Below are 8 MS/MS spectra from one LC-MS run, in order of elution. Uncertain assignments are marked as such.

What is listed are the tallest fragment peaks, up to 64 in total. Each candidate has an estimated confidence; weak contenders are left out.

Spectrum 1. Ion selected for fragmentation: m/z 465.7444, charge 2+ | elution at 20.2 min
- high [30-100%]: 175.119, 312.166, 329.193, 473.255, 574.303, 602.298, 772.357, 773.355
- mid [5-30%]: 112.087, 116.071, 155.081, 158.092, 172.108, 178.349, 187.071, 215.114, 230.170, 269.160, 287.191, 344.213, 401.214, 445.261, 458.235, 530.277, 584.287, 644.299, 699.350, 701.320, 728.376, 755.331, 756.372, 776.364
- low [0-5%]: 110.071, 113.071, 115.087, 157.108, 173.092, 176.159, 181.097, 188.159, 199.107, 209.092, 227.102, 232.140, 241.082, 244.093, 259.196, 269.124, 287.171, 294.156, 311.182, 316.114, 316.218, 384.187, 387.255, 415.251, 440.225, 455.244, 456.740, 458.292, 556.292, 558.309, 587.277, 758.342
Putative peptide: (tmt)-GGEEPGR
Conf.: fairly confident, 95%
Could also be: none found
Theoretical neutral mass: 929.4769 Da
Precursor error: -2.9 ppm
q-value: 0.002
What each peak is:
ion	m/z
y1 +R	175.119
y2 +G	232.140
y3 +P	329.193
y4 +E	458.235
y5 +E	587.277
y6 +G	644.299
b1 +(tmt)-G	287.191
b2 +G	344.213
b3 +E	473.255
b4 +E	602.298
b5 +P	699.350
b6 +G	756.372
y1-H2O	157.108
y1-NH3	158.092
y2-NH3	215.114
y3-H2O	311.182
y3-NH3	312.166
y4-H2O	440.225
b3-H2O	455.244
b4-H2O	584.287
a1	259.196
a2	316.218
a3	445.261
a4	574.303
a6	728.376
p-H2O^2+	456.740
PG internal	155.081
GE internal	187.071
EP-CO internal	199.107
EP-H2O internal	209.092
EP internal	227.102
GEE internal	316.114
imm(R-NH3)	112.087
cleaved tag	230.170

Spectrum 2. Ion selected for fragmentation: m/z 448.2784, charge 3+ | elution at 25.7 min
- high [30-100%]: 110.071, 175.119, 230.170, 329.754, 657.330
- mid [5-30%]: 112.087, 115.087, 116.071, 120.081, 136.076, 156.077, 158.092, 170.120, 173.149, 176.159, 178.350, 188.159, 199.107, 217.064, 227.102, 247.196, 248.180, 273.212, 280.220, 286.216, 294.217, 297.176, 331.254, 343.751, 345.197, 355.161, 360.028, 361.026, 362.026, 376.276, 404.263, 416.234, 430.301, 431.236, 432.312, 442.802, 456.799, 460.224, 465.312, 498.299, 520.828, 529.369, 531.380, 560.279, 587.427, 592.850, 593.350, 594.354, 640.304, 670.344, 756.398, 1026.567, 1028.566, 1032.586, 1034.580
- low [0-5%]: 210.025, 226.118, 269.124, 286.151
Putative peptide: (tmt)-K(tmt)YGFTLR
Conf.: doubtful, 35%
Could also be: none found
What each peak is:
ion	m/z
y1 +R	175.119
y5	593.350
y5^2+	297.176
y6 +Y	756.398
b1 +(tmt)-K(tmt)	587.427
b1^2+	294.217
b3^2+ +YG	404.263
y1-NH3	158.092
imm(R-NH3)	112.087
imm(F)	120.081
imm(Y)	136.076
cleaved tag	230.170

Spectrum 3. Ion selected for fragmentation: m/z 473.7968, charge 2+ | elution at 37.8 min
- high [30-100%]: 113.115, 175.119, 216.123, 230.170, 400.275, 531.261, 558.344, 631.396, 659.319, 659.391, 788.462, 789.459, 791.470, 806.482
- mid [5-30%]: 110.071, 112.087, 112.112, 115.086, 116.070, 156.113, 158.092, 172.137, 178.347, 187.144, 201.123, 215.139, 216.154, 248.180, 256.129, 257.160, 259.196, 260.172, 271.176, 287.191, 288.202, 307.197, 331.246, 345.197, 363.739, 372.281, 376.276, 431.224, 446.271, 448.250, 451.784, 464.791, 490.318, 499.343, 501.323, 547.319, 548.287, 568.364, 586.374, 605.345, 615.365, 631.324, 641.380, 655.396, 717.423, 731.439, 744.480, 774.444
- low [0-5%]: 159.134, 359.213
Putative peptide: (tmt)-GLTGTLR
Conf.: leaning, 75%
Could also be: none found
What each peak is:
ion	m/z
y1 +R	175.119
y2 +L	288.202
y4 +GT	446.271
y5 +T	547.319
b1 +(tmt)-G	287.191
b2 +L	400.275
b3 +T	501.323
b4 +G	558.344
b5 +T	659.391
y1-NH3	158.092
y2-NH3	271.176
b5-H2O	641.380
a1	259.196
a2	372.281
a5	631.396
p-H2O^2+	464.791
imm(R-NH3)	112.087
cleaved tag	230.170

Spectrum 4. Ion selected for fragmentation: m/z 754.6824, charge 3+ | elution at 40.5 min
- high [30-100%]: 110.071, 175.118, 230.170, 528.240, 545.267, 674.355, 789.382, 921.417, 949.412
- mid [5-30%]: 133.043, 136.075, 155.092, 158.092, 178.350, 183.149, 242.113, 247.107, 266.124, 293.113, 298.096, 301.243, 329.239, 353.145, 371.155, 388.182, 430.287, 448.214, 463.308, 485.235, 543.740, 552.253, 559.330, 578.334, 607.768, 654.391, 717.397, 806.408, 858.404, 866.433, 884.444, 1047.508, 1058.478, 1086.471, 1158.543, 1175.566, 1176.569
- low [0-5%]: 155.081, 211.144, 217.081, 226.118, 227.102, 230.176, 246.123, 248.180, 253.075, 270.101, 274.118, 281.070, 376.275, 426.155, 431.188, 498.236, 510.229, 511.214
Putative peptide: unassigned
Part of the spectrum fits: (tmt)-VTEDDC(cam)HQYEPIPGSER [z=3] - y1 175.118, b2 430.287, y4 448.214, y5 545.267, b3 559.330, b4 674.355, b5 789.382, y8 884.444, b6 949.412, y9 1047.508, b7 1086.471, y10 1175.566

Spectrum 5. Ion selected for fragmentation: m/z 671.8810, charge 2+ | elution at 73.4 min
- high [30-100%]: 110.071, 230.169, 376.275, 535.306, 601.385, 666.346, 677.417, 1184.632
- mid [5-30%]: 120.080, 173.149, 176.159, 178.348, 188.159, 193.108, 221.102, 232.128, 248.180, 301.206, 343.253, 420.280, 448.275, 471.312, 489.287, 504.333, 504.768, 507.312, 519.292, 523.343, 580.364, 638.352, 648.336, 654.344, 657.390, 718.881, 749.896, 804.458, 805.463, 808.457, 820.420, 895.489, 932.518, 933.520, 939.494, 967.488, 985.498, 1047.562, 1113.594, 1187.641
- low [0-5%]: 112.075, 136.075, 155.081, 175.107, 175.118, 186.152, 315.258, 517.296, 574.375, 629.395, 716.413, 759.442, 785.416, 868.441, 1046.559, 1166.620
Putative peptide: no peptide assigned

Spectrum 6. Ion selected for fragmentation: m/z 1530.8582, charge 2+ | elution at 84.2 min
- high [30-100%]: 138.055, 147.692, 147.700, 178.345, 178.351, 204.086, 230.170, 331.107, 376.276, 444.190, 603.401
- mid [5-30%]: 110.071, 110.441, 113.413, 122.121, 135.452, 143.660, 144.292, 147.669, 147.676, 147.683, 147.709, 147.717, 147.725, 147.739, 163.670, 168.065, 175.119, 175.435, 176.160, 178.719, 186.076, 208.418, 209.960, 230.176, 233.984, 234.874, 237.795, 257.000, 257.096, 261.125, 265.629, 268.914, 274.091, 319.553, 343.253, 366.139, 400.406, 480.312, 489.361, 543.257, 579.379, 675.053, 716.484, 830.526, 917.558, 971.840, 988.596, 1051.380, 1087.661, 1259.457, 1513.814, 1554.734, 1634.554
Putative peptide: unidentified

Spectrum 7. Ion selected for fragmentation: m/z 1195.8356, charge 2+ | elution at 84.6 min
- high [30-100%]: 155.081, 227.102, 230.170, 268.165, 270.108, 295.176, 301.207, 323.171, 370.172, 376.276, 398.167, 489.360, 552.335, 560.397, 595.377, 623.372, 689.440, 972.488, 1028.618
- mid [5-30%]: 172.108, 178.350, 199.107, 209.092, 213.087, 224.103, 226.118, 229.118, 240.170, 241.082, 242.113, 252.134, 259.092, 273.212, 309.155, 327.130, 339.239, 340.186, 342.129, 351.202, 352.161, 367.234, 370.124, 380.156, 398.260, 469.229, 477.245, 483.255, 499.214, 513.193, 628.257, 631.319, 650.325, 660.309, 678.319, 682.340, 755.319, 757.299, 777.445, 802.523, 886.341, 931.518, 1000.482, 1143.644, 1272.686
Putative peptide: no reliable match

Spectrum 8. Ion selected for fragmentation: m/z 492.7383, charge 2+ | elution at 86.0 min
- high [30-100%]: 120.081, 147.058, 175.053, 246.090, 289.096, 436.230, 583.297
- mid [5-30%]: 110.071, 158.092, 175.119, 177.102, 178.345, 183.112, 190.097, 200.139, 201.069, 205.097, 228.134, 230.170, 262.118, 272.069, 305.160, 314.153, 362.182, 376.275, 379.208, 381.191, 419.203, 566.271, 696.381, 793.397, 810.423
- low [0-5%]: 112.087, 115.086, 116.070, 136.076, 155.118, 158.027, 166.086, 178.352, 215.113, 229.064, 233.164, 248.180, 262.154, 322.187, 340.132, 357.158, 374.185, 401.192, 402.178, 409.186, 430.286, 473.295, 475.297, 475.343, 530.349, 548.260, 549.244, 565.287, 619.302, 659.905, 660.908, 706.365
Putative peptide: no peptide assigned

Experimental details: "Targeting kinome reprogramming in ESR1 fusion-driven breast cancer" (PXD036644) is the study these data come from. Species listed for the study: Homo sapiens and Mus musculus. Sample conditions: material: patient-derived xenograft tumor; clinical group: ER-positive breast cancer; fraction: 04. Cleavage enzyme: trypsin. Spectra were acquired by HCD fragmentation; the instrument was LTQ Orbitrap.